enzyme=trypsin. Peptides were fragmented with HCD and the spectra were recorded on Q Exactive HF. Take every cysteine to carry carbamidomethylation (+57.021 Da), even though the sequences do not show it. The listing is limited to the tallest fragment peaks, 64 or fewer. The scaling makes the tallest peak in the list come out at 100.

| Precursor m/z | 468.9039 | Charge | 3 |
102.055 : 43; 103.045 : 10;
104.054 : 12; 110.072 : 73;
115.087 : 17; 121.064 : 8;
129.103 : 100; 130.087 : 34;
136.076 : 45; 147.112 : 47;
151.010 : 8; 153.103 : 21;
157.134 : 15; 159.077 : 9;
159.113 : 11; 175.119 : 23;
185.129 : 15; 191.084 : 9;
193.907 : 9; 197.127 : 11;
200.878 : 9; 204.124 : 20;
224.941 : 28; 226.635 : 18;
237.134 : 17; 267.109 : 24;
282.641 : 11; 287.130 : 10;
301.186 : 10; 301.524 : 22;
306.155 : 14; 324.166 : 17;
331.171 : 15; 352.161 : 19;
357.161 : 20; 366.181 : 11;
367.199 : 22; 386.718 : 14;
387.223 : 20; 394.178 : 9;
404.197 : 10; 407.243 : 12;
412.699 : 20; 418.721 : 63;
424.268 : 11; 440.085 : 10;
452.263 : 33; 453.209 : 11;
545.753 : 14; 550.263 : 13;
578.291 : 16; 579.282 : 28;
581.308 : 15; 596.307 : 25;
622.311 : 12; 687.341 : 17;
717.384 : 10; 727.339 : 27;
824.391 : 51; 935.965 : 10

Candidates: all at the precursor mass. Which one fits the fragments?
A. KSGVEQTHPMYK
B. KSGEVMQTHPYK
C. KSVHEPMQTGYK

Answer: C
Matches among the b and y ions: 1 for A, 1 for B and 10 for C.

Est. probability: 99%
Explained peaks: 129.10 = y1-H2O; 110.07 = imm. H; 824.39 = y7; 147.11 = y1; 136.08 = imm. Y; 102.06 = imm. E; 130.09 = y1-NH3; 452.26 = b4; 579.28 = y5-NH3; 727.34 = y6; 596.31 = y5; 267.11 = HE internal; 367.20 = y3; 357.16 = PMQ internal; 412.70 = y7^2; 226.64 = b4^2; 324.17 = SVH internal; 237.13 = VH internal; 578.29 = y5-H2O; 331.17 = b6-NH3^2; 581.31 = b5; 306.16 = SVH-H2O internal; 545.75 = y9^2; 104.05 = imm. M; 424.27 = a4; 282.64 = b5-NH3^2; 453.21 = SVHE internal; 159.08 = TG internal